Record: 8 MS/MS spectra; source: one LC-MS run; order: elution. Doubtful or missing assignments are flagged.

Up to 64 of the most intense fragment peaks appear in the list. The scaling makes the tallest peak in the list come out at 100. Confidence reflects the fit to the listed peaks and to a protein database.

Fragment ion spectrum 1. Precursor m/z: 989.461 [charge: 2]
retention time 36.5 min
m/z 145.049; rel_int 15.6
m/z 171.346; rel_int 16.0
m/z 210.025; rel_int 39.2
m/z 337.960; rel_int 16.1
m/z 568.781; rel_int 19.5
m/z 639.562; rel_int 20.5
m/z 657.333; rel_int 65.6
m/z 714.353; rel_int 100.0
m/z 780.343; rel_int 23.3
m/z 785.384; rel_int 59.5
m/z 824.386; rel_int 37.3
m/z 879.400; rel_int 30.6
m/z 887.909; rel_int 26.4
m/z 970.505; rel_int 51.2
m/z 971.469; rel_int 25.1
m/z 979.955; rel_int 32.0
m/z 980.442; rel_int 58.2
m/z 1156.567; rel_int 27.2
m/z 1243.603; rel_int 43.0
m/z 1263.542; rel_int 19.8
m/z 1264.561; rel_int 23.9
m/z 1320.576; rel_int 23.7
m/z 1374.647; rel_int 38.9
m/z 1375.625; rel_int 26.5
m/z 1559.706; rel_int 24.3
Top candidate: TTQSGQMSGEGKAGPPGGSSR picked at isotope +1
Certainty: 0.90
Peaks accounted for: 657.33 y7 | 714.35 y8 | 785.38 y9 | 879.40 y19-17^2+ | 887.91 y19^2+ | 970.51 y11 | 979.96 precursor-18^2+ | 980.44 precursor-17^2+ | 1156.57 y13 | 1243.60 y14 | 1263.54 b13 | 1320.58 b14 | 1374.65 y15 | 1559.71 y17

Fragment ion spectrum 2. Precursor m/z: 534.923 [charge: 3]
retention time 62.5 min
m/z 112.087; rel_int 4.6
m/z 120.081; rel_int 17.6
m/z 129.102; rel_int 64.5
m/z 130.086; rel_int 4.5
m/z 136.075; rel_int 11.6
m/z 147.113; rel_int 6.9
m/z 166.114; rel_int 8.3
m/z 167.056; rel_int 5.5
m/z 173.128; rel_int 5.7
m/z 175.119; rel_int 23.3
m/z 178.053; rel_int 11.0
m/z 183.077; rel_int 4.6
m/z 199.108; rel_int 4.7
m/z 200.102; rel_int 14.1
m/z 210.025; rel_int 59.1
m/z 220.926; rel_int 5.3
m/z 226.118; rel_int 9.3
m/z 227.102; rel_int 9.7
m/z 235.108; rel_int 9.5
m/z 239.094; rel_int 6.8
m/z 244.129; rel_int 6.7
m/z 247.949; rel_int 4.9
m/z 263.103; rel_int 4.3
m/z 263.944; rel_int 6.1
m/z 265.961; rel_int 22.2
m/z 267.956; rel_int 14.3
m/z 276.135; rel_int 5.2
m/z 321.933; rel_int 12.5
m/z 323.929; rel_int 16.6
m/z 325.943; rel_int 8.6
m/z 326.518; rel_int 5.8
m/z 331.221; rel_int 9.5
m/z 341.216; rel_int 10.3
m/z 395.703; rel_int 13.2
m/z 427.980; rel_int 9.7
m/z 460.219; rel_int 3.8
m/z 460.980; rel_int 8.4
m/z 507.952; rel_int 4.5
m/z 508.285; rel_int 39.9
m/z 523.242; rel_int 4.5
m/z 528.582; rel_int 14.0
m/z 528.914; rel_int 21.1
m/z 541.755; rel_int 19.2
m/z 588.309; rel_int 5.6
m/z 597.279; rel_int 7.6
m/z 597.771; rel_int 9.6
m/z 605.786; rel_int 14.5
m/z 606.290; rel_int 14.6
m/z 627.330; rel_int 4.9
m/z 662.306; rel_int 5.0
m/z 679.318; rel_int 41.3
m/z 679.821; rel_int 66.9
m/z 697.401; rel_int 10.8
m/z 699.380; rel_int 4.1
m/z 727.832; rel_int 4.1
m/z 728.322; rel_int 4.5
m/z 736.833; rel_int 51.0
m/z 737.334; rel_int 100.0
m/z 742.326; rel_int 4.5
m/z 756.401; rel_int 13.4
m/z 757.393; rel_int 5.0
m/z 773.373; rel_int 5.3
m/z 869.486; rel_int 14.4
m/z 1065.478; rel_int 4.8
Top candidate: KDFQYEAMQERR picked at isotope +2
Certainty: 0.99
Peaks accounted for: 112.09 immonium R-17 | 120.08 immonium F | 136.08 immonium Y | 166.11 y2^2+ | 175.12 y1 | 226.12 b2-18 | 227.10 b2-17 | 244.13 b2 | 331.22 y2 | 395.70 y6^2+ | 528.58 precursor-17^3+ | 528.91 precursor-17^3+ isotope | 541.76 y8^2+ | 605.79 y9^2+ | 606.29 y9^2+ isotope | 679.32 y10^2+ | 679.82 y10^2+ isotope | 727.83 y11-18^2+ | 728.32 y11-17^2+ | 736.83 y11^2+ | 737.33 y11^2+ isotope | 773.37 y6-17 | 1065.48 y8-17

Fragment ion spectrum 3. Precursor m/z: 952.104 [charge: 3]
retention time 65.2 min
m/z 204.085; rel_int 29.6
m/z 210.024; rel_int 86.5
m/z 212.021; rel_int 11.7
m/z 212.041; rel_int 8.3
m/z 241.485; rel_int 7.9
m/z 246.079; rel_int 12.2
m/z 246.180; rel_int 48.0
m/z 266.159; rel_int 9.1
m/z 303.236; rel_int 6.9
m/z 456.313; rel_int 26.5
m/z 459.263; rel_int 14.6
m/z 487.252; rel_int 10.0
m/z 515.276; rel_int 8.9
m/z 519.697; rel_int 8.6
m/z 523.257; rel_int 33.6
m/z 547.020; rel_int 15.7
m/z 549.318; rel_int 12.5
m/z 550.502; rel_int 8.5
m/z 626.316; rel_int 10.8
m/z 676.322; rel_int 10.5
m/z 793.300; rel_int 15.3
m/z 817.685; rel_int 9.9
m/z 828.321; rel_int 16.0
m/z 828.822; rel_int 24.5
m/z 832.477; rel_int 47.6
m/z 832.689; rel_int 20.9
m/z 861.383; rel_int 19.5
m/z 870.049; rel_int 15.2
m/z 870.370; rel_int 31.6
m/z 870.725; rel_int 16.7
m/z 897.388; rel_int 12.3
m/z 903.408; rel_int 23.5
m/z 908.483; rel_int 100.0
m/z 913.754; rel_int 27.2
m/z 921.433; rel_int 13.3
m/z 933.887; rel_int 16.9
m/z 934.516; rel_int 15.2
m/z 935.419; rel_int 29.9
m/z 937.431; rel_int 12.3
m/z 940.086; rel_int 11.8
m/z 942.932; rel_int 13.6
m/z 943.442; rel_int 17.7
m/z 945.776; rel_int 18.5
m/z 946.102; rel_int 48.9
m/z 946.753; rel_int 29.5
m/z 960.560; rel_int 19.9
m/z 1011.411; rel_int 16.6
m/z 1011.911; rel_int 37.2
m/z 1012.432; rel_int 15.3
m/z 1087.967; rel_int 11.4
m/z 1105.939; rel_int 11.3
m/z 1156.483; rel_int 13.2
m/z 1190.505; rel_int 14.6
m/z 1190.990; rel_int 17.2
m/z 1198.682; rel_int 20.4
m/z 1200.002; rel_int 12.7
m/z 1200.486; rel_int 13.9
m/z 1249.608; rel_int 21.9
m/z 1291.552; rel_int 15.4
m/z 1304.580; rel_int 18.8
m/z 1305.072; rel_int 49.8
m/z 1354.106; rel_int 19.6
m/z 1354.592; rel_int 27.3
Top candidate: DEYERHN(deam)SYTC(cam)EATHKTSTSPIVK
Certainty: 0.75
Peaks accounted for: 246.18 y2 | 456.31 y4 | 549.32 y10^2+ | 793.30 b12^2+ | 828.82 b13^2+ | 832.48 y8 | 913.75 y23^3+ | 946.10 precursor-18^3+ | 960.56 y9 | 1011.91 b16^2+ | 1105.94 b18^2+ | 1156.48 b19^2+ | 1190.99 b20-18^2+ | 1198.68 y11 | 1200.00 b20^2+ | 1305.07 b22^2+ | 1354.59 b23^2+

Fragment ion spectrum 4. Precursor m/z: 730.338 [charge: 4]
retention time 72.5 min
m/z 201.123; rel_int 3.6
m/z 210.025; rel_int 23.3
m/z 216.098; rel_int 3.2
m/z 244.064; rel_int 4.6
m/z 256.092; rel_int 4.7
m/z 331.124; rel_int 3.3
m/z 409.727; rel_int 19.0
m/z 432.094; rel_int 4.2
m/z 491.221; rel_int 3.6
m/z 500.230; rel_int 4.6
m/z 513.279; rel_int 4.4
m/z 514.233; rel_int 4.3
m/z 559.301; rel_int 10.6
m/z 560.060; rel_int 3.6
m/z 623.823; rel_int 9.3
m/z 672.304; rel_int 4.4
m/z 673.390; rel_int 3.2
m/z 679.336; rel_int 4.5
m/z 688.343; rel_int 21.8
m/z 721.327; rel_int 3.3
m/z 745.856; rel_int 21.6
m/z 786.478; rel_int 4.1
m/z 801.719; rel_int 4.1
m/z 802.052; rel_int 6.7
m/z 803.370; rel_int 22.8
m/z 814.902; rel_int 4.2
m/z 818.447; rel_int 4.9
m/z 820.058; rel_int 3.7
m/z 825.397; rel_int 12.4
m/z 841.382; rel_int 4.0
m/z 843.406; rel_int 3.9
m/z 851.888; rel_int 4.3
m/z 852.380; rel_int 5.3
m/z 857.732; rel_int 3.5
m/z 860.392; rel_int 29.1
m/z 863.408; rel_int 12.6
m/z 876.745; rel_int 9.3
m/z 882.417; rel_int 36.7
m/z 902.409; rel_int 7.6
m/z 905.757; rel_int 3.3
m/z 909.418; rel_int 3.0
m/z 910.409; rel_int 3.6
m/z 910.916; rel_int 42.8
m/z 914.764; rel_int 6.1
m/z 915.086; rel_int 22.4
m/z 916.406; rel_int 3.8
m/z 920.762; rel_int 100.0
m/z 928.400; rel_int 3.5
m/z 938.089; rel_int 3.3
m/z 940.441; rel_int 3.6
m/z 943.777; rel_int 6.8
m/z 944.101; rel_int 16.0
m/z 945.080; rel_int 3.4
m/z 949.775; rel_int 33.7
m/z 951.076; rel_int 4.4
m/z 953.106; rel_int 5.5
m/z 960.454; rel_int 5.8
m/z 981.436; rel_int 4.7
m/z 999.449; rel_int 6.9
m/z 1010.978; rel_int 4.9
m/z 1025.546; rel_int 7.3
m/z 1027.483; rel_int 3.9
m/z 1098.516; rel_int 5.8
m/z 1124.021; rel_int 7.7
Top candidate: ASN(deam)GNARPETVTNDDEEALDEETKRR
Certainty: 0.90
Peaks accounted for: 201.12 internal TV | 216.10 internal TN | 256.09 b3-18 | 331.12 b4 | 409.73 y6^2+ | 491.22 b10-18^2+ | 500.23 b10^2+ | 559.30 y9^2+ | 623.82 y10^2+ | 672.30 b7 | 679.34 y11-18^2+ | 688.34 y11^2+ | 745.86 y12^2+ | 801.72 y20^3+ | 802.05 y20^3+ isotope | 803.37 y13^2+ | 818.45 y6 | 825.40 y21^3+ | 860.39 y14^2+ | 863.41 y22^3+ | 882.42 y23^3+ | 902.41 y15-17^2+ | 910.92 y15^2+ | 920.76 y24^3+ | 949.78 y25^3+ | 960.45 y16^2+ | 981.44 b10-18 | 999.45 b10 | 1010.98 y17^2+ | 1098.52 b11 | 1124.02 y19^2+

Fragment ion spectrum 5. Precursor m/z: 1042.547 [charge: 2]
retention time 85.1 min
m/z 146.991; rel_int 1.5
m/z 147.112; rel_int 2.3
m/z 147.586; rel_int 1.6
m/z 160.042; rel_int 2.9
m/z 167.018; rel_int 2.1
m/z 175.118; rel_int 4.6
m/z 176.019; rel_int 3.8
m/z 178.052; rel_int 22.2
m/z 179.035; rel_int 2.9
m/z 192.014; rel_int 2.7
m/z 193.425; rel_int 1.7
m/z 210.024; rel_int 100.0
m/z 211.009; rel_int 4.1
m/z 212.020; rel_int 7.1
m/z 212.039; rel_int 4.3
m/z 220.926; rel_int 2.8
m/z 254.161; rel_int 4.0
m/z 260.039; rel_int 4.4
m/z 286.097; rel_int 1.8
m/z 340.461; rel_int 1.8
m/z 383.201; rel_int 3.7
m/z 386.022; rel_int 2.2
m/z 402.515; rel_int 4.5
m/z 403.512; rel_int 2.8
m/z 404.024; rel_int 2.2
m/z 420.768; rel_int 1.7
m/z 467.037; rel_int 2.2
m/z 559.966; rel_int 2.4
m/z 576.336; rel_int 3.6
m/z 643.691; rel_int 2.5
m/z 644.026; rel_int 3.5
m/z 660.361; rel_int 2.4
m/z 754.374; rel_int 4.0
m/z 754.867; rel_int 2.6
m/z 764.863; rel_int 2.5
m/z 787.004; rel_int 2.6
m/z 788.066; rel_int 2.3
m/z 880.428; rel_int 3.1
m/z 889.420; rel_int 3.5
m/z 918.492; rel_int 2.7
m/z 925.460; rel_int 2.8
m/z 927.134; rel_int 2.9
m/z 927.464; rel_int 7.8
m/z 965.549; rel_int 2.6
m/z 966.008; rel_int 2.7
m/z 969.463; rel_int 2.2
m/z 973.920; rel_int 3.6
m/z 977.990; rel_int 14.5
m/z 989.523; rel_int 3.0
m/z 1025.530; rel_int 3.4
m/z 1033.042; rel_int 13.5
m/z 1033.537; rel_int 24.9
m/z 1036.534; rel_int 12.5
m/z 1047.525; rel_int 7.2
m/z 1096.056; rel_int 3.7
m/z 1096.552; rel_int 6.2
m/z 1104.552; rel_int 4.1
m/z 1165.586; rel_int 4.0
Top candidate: RPEPVQTLDEARDGVSSVK picked at isotope +1
Certainty: 0.65
Peaks accounted for: 147.11 y1 | 254.16 b2 | 383.20 b3 | 576.34 y6 | 754.37 b13^2+ | 918.49 y9 | 1033.04 precursor-18^2+ | 1033.54 precursor-17^2+ | 1036.53 b9 | 1047.53 y10 | 1165.59 b10

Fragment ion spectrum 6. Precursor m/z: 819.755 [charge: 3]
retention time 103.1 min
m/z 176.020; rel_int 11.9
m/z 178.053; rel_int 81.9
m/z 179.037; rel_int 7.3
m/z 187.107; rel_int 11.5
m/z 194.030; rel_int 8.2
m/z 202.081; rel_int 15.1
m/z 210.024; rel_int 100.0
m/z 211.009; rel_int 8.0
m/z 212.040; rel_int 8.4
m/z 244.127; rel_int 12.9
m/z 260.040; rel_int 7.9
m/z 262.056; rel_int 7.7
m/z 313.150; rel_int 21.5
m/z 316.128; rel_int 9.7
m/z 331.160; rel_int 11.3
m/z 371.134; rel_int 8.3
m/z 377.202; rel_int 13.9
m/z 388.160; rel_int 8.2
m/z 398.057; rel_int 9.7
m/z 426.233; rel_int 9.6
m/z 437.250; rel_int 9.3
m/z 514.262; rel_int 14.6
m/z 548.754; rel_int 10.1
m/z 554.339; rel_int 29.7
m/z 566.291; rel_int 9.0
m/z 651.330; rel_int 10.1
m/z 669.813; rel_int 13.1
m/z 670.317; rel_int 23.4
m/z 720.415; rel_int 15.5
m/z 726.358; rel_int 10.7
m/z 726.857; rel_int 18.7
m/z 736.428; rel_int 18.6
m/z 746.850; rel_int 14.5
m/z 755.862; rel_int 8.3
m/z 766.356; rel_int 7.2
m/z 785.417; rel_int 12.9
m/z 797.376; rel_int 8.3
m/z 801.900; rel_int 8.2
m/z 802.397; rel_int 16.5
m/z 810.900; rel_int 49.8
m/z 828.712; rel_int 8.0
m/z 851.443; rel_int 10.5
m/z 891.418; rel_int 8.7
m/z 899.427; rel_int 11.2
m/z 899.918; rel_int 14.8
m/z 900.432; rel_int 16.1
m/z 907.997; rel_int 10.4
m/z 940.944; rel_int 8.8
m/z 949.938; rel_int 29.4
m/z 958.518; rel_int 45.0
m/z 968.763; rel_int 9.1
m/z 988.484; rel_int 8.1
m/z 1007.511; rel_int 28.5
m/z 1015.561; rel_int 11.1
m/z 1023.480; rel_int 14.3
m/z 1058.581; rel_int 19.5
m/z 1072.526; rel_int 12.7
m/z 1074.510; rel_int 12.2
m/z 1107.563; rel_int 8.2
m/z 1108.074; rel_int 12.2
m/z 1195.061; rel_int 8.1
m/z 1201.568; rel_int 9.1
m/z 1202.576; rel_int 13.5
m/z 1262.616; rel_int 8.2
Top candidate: SGVSITIDDPVRTAQVPS(ph)PPRGK
Certainty: 0.90
Peaks accounted for: 187.11 y2-17 | 244.13 b3 | 313.15 b4-18 | 331.16 b4 | 426.23 b5-18 | 514.26 y9-18^2+ | 554.34 y5 | 720.42 y7-98 | 736.43 y14-98^2+ | 785.42 y14^2+ | 851.44 y16-98^2+ | 900.43 y16^2+ | 908.00 y17-98^2+ | 958.52 y18-98^2+ | 1007.51 y18^2+ | 1058.58 y20-98^2+ | 1107.56 y20^2+ | 1108.07 y20^2+ isotope

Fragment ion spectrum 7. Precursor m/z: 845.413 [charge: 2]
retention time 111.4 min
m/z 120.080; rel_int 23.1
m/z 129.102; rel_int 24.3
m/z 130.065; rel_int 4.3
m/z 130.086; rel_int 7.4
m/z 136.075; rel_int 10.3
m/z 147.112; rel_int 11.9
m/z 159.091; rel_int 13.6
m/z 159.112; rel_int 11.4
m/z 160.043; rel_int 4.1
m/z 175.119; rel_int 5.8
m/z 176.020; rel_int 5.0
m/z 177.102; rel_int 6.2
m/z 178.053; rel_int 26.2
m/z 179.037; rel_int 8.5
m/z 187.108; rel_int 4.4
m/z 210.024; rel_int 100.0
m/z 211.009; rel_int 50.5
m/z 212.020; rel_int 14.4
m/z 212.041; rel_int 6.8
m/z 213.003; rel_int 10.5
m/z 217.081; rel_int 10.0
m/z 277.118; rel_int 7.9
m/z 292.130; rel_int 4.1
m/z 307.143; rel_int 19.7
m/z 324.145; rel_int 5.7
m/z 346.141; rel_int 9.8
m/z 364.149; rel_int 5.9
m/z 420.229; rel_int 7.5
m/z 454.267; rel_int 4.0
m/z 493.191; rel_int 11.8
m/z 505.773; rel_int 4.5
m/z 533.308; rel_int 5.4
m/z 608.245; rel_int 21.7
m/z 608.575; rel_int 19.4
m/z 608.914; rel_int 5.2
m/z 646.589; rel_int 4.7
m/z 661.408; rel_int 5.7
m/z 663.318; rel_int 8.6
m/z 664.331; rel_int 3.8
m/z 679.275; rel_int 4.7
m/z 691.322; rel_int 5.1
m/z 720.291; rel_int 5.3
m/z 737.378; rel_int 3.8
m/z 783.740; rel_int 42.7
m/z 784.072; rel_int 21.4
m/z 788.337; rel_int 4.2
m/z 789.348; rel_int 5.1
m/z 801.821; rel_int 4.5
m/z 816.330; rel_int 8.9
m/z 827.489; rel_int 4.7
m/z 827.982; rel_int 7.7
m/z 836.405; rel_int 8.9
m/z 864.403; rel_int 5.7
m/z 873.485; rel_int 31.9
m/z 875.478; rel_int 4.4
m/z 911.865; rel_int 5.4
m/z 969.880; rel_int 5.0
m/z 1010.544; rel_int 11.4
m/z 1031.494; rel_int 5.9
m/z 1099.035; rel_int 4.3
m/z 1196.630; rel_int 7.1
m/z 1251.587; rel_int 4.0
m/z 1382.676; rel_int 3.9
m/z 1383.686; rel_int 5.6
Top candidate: DTFEWHPDKLLC(cam)K picked at isotope +1
Certainty: 0.99
Peaks accounted for: 120.08 immonium F | 129.10 y1-18 | 130.09 y1-17 | 147.11 y1 | 159.09 immonium W | 217.08 b2 | 307.14 y2 | 346.14 b3-18 | 364.15 b3 | 420.23 y3 | 454.27 internal PDKL | 493.19 b4 | 505.77 y8^2+ | 533.31 y4 | 661.41 y5 | 679.28 b5 | 788.34 a6 | 816.33 b6 | 836.41 precursor-17^2+ | 873.49 y7 | 1010.54 y8 | 1196.63 y9 | 1251.59 b10-18 | 1382.68 b11 | 1383.69 b11 isotope

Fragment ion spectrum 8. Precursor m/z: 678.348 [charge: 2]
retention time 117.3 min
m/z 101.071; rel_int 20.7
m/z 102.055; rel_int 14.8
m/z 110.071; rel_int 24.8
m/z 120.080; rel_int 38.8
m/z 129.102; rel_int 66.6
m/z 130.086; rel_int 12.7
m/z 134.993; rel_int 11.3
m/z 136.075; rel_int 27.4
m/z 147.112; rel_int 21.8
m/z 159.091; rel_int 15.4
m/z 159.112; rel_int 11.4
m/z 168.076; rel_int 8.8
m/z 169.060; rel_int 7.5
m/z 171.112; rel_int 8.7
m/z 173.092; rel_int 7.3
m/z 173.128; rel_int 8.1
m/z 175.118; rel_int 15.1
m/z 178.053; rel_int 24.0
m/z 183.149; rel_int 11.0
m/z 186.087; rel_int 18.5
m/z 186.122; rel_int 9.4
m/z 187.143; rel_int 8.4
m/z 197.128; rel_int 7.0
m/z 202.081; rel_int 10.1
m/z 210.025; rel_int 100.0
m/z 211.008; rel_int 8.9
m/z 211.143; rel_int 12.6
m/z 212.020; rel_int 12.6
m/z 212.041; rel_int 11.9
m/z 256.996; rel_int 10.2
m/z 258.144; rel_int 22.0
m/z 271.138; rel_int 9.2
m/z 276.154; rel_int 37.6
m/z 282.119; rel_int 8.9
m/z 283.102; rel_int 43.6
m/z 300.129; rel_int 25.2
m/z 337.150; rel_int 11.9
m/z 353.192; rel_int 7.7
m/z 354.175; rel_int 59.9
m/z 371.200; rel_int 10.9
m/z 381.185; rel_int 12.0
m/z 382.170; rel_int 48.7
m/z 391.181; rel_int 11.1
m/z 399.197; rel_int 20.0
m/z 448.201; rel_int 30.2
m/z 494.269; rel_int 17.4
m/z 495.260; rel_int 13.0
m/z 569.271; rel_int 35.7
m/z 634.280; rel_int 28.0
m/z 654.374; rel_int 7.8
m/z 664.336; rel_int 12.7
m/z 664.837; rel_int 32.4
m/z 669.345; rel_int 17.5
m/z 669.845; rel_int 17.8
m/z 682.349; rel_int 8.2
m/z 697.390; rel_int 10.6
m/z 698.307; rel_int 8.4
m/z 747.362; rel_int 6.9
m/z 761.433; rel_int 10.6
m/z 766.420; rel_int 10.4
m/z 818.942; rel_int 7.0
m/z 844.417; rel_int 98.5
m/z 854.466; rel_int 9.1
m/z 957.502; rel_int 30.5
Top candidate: QGNVLPLWGN(deam)EK
Certainty: 0.99
Peaks accounted for: 101.07 a1 | 102.06 immonium E | 129.10 y1-18 | 130.09 y1-17 | 147.11 y1 | 159.09 immonium W | 168.08 b2-18 | 169.06 b2-17 | 183.15 internal LP-28 | 186.09 b2 | 211.14 internal LP | 258.14 y2-18 | 271.14 internal GNV | 276.15 y2 | 282.12 b3-18 | 283.10 b3-17 | 300.13 b3 | 371.20 a4 | 381.19 b4-18 | 382.17 b4-17 | 391.18 y3 | 399.20 b4 | 448.20 y4 | 494.27 b5-18 | 569.27 internal PLWGN(deam) | 634.28 y5 | 669.35 precursor-18^2+ | 669.85 precursor-18^2+ isotope | 698.31 internal PLWGN(deam)E | 747.36 y6 | 844.42 y7 | 957.50 y8

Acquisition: Organisms in this study: Homo sapiens and Mus musculus. The sample was digested using trypsin. The instrument used was Q Exactive.